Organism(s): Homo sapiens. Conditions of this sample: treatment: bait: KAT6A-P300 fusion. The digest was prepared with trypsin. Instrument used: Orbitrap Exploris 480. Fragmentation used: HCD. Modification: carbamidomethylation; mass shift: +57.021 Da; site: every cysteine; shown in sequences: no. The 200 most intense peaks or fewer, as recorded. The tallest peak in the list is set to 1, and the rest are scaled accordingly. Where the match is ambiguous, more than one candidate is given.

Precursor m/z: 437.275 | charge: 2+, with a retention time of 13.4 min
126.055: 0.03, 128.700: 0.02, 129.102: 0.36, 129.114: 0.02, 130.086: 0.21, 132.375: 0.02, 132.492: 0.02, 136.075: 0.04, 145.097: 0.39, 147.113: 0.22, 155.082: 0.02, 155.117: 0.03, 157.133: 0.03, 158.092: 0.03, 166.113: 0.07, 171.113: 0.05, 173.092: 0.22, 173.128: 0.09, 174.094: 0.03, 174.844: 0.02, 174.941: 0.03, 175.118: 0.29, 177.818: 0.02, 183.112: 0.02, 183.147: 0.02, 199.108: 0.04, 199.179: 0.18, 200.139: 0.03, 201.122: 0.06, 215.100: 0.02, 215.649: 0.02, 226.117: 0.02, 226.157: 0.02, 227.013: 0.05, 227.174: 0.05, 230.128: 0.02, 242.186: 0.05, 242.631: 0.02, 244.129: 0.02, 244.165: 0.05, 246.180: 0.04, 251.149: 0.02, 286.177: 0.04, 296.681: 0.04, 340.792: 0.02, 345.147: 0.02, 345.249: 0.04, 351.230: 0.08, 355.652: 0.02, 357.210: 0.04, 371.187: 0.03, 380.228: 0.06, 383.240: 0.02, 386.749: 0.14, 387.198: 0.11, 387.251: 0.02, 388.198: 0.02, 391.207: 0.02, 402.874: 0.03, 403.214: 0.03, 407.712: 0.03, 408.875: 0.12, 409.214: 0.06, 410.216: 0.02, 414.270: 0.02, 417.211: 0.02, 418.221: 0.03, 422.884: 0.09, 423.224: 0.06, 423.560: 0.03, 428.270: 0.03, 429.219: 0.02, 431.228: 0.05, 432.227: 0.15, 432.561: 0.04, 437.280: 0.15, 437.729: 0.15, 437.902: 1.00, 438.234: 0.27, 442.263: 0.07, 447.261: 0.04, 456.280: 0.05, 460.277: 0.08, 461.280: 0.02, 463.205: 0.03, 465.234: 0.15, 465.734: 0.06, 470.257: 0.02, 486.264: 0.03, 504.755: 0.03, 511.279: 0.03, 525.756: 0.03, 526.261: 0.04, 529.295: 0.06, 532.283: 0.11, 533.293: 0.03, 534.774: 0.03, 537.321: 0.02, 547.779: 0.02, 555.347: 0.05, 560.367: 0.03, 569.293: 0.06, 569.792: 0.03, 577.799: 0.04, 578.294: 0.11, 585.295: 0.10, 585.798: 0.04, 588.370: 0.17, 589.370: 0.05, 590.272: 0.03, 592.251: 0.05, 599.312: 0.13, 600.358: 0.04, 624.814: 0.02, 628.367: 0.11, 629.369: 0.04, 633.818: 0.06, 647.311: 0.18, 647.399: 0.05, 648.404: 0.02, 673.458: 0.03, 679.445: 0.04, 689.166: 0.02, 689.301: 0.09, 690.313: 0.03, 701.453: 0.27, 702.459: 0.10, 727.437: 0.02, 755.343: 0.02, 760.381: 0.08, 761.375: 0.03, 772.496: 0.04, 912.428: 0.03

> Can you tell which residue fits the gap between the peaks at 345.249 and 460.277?
Delta = 115.028; match: aspartate (D) (residue mass 115.027).

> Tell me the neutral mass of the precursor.
Result 872.535 Da; calc: (m/z − 1.00728) × 2.

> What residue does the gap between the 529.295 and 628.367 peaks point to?
The distance between the peaks is 99.072, which fits the residue mass of valine (V), 99.068.

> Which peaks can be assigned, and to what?
  147.11 y1+
  246.18 y2+
  345.25 y3+
  460.28 y4+
  588.37 y5+
  701.45 y6+
  351.23 y6++
  772.50 y7+
  386.75 y7++
  173.09 b2+
  286.18 b3+
  414.27 b4+
  529.30 b5+
  628.37 b6+
  727.44 b7+
  129.10 y1-H2O+
  130.09 y1-NH3+
  442.26 y4-H2O+
  155.08 b2-H2O+
  145.10 a2+
  428.27 parent-H2O++
  357.21 LKD internal
  456.28 LKDV internal
  174.09 b2+ isotope
  387.25 y7++ isotope
  461.28 y4+ isotope
  589.37 y5+ isotope
  629.37 b6+ isotope
  702.46 y6+ isotope

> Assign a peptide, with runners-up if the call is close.
TALKDVVK
Certainty: 99%

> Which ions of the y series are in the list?
y1, y2, y3, y4, y5, y6 and y7.

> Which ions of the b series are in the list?
b2, b3, b4, b5, b6 and b7.

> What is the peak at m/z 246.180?
For m/z 246.180, the assignment is y2+: the last 2 residues (VK), charge 1+.